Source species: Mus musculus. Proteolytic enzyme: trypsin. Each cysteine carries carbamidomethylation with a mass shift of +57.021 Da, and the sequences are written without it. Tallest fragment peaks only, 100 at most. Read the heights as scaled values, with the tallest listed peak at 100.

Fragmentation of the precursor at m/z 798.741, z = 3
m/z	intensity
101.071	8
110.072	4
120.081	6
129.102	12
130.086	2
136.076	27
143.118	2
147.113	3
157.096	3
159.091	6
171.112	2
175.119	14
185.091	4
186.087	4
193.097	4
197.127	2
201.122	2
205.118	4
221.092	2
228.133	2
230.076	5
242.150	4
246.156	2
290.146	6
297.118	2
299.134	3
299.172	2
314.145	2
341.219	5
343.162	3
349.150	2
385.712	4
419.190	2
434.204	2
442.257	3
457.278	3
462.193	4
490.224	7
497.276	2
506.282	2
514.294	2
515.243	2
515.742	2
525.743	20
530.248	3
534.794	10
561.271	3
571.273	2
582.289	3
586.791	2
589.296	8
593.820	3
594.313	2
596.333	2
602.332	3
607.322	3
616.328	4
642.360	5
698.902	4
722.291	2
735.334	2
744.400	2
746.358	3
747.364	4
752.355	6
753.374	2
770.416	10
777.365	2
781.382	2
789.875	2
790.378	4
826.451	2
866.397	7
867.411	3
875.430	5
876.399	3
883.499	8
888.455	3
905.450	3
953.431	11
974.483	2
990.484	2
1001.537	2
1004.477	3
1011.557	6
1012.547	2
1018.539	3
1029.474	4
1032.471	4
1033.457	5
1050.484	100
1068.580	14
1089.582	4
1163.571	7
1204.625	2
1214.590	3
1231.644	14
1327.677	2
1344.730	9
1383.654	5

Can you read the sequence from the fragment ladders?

The precursor appears at m/z 798.741 with charge 3+; its neutral mass is 2393.201 Da.

y-ion series, C-terminus onward, starting at 19.018 (water plus a proton):
y1 175.119: +156.101 = R
y2 290.146: +115.027 = D
y3 419.190: +129.044 = E
y4 490.224: +71.034 = A
y5 589.296: +99.072 = V
y6 752.355: +163.059 = Y
y7 866.397: +114.042 = N
y8 953.431: +87.034 = S
y9 1050.484: +97.053 = P
y10 1163.571: +113.087 = L/I
y12 1383.654: +220.083 = possibly G + Y (order not shown)
Remaining mass between the last y ion and MH+: 1010.55 = residues not identified by this step

Take a proton (1.007) as the start and read the b series from the N-terminus:
b? 457.278: +456.271 = residues not identified by this step
b? 514.294: +57.016 = G
b? 642.360: +128.066 = Q
b? 770.416: +128.056 = Q
b? 883.499: +113.083 = L/I
b? 1011.557: +128.058 = Q
b? 1068.580: +57.023 = G
b? 1231.644: +163.064 = Y
b? 1344.730: +113.086 = L/I

Reading, N- to C-terminus: (456.271 Da)GQQLQGYLPSNYVAEDR (unresolved stretches are given as masses). Any L could be I.

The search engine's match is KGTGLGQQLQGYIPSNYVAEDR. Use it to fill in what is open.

The gap of 456.271 is KGTGL, calculated 456.270.
Total: 2393.198 Da calculated, 2393.201 Da from the precursor.

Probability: 0.99
Peaks accounted for: 175.119 [y1] | 290.146 [y2] | 419.190 [y3] | 490.224 [y4] | 589.296 [y5] | 752.355 [y6] | 866.397 [y7] | 953.431 [y8] | 1050.484 [y9] | 525.743 [y9++] | 1163.571 [y10] | 582.289 [y10++] | 1383.654 [y12] | 457.278 [b5] | 514.294 [b6] | 642.360 [b7] | 770.416 [b8] | 385.712 [b8++] | 883.499 [b9] | 442.257 [b9++] | 1011.557 [b10] | 506.282 [b10++] | 1068.580 [b11] | 534.794 [b11++] | 1231.644 [b12] | 616.328 [b12++] | 1344.730 [b13] | 735.334 [y6-NH3] | 1032.471 [y9-H2O] | 1033.457 [y9-NH3] | 497.276 [b6-NH3] | 607.322 [b12-H2O++] | 143.118 [int GL-CO] | 157.096 [int PS-CO] | 171.112 [int GL] | 185.091 [int PS] | 186.087 [int GQ] | 193.097 [int GY-CO] | 221.092 [int GY] | 228.133 [int GLG] | 242.150 [int QL] | 299.134 [int PSN] | 299.172 [int LGQ] | 314.145 [int GQQ] | 349.150 [int QGY] | 561.271 [int PSNYV] | 101.071 [immonium Q] | 136.076 [immonium Y]